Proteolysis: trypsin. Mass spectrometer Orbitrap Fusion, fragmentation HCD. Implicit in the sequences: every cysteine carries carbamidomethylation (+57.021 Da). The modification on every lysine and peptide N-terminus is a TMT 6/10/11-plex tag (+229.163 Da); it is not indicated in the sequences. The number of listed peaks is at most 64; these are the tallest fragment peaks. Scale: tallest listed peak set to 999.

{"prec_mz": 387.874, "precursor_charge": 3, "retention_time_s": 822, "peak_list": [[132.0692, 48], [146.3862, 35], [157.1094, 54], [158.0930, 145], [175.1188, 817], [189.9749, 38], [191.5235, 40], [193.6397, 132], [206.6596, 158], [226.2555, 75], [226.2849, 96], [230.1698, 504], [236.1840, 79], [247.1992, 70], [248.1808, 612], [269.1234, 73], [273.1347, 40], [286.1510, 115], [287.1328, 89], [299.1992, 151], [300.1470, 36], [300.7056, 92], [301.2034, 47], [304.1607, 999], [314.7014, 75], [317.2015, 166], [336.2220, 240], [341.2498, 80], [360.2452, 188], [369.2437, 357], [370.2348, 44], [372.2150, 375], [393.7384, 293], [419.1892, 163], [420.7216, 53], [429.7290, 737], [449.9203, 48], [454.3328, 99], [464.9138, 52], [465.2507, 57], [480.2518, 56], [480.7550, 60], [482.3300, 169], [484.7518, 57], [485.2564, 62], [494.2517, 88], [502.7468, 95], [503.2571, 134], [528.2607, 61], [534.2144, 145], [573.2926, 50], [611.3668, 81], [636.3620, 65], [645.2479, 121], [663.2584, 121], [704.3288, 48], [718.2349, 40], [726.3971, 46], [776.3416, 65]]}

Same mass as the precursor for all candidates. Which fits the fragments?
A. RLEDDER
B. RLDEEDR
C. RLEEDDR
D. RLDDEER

Answer: A (RLEDDER). Per candidate, the matched b and y ions number 11 for A, 7 for B, 7 for C and 7 for D.

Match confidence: firm, 99%
Annotated peaks: 304.1607 is y2, 175.1188 is y1, 429.7290 is b5(2+), 230.1698 is intact tag, 372.2150 is b4(2+), 482.3300 is b2-NH3, 419.1892 is y3, 158.0930 is y1-NH3, 534.2144 is y4, 193.6397 is b1(2+), 645.2479 is y5-H2O, 663.2584 is y5, 286.1510 is y2-H2O, 287.1328 is y2-NH3, 494.2517 is b6(2+), 611.3668 is b3-NH3, 314.7014 is b3(2+), 776.3416 is y6, 157.1094 is y1-H2O, 420.7216 is b5-H2O(2+), 726.3971 is b4-NH3